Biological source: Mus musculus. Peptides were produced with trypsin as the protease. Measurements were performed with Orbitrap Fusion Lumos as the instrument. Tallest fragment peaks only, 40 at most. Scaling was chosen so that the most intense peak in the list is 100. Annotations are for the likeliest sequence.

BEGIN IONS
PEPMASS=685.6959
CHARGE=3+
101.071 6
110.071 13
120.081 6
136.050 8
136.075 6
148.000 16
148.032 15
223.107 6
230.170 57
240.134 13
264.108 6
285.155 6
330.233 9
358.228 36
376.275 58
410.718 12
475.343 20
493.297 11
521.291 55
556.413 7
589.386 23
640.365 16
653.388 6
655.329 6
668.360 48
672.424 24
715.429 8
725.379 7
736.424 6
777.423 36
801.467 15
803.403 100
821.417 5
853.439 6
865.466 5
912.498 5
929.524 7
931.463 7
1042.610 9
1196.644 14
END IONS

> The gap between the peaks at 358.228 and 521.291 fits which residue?
Between the peaks lies a gap of 163.063, matching tyrosine (Y), for which the residue mass is 163.063.

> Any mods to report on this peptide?
The answer is yes: a TMT 6/10/11-plex tag on the N-terminus, oxidation on H4, oxidation on M9 and a TMT 6/10/11-plex tag on K12.

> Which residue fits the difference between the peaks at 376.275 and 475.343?
The two peaks differ by 99.068; this matches valine (V), residue mass 99.068.

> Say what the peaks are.
y1 (376.275) | y2 (475.343) | y3 (589.386) | y4 (736.424) | y5 (865.466) | b1 (358.228) | b2 (521.291) | b3 (668.360) | b4 (821.417) | y4-64 (672.424) | y5-64 (801.467) | y6-64 (929.524) | y7-64 (1042.610) | b4-18 (803.403) | b5-18 (931.463) | a1 (330.233) | a2 (493.297) | a3 (640.365) | immonium Q (101.071) | immonium H (110.071) | immonium F (120.081) | immonium Y (136.075) | tag ion (230.170)

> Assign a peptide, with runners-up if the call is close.
(tmt)-QYFH(ox)QLQEM(ox)NVK(tmt), probable

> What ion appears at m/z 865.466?
The signal at m/z 865.466 corresponds to y5, namely the last 5 residues (EMNVK), charge 1+.